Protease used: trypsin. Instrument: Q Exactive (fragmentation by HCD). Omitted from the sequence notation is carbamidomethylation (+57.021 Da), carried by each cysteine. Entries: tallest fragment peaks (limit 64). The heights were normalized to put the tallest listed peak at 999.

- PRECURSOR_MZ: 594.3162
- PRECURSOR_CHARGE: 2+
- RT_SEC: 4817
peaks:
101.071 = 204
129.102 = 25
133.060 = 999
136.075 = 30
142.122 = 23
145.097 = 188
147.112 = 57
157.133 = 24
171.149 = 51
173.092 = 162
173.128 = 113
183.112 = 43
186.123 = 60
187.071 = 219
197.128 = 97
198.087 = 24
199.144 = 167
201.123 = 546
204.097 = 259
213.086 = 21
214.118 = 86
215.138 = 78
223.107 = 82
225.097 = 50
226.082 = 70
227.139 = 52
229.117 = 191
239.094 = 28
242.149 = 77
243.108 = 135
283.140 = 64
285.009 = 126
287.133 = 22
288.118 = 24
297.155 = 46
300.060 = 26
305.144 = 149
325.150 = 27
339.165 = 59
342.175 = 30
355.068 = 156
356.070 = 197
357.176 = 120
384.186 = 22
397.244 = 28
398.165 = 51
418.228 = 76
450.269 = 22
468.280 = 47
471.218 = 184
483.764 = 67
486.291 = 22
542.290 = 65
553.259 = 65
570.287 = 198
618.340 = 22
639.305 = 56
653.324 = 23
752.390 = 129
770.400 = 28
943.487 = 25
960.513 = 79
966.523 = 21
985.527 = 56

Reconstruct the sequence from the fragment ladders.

The uncharged mass of the precursor at m/z 594.3162 (2+) is 1186.618 Da.

y series, read from the C-terminus, starting from water plus a proton (19.018):
y1 133.060: +114.042 = N
y2 204.097: +71.037 = A
y3 305.144: +101.047 = T
y4 418.228: +113.084 = L/I
y6 618.340: +200.112 = perhaps L/I + S, or T + V (order unknown)
Remaining mass between the last y ion and MH+: 569.29 = an unassigned stretch

b ions in order from the N-terminus, measured from a proton (1.007):
b2 229.117: +228.110 = perhaps D + L/I, or E + V, or M + P (order unknown)
b3 357.176: +128.059 = Q
b4 471.218: +114.042 = N
b5 570.287: +99.069 = V
b7 770.400: +200.113 = perhaps L/I + S, or T + V (order unknown)

Result: (228.110 Da)QNV(200.113 Da)LTAN, incomplete where a mass is shown. L stands for leucine or isoleucine, which have the same mass.

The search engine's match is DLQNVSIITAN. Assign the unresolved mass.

228.110 Da is DL, whose residues add up to 228.111.
200.113 Da is SI, whose residues add up to 200.116.
The whole peptide comes to 1186.619 Da, against 1186.618 measured.

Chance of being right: 99%
Labelled peaks:
* 133.060 = y1
* 204.097 = y2
* 305.144 = y3
* 418.228 = y4
* 618.340 = y6
* 229.117 = b2
* 357.176 = b3
* 471.218 = b4
* 570.287 = b5
* 770.400 = b7
* 187.071 = y2-17
* 287.133 = y3-18
* 288.118 = y3-17
* 339.165 = b3-18
* 553.259 = b5-17
* 639.305 = b6-18
* 752.390 = b7-18
* 966.523 = b9-18
* 201.123 = a2
* 542.290 = a5
* 145.097 = int. TA-28
* 173.092 = int. TA
* 186.123 = int. NV-28
* 197.128 = int. IT-18
* 214.118 = int. NV
* 215.138 = int. IT
* 242.149 = int. LQ
* 243.108 = int. QN
* 342.175 = int. QNV
* 101.071 = Q immonium